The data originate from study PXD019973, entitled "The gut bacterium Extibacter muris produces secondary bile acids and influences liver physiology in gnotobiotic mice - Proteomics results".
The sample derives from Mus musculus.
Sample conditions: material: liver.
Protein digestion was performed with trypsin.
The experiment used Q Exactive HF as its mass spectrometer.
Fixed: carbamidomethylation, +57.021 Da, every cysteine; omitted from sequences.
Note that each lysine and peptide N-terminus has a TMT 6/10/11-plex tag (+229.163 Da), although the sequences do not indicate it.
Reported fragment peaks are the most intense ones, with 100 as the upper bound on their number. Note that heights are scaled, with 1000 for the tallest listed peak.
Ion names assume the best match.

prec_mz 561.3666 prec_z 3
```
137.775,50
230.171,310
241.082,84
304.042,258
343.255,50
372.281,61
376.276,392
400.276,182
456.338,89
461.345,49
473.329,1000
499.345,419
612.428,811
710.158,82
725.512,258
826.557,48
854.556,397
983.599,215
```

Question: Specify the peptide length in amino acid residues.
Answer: Residues: 11.

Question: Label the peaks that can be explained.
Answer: 376.276 [y1 +K], 473.329 [y2 +P], 400.276 [b2 +GI], 499.345 [b3 +V], 612.428 [b4 +L], 725.512 [b5 +L], 854.556 [b6 +E], 983.599 [b7 +E], 372.281 [a2], 826.557 [a6], 230.171 [tag ion]

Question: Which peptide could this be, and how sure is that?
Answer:
- GIVLLEELLPK, 0.99

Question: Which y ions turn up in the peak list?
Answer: y1 and y2.

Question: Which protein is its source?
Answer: Mitochondrial fission 1 protein (Fis1, Q9CQ92), residues 54 to 64.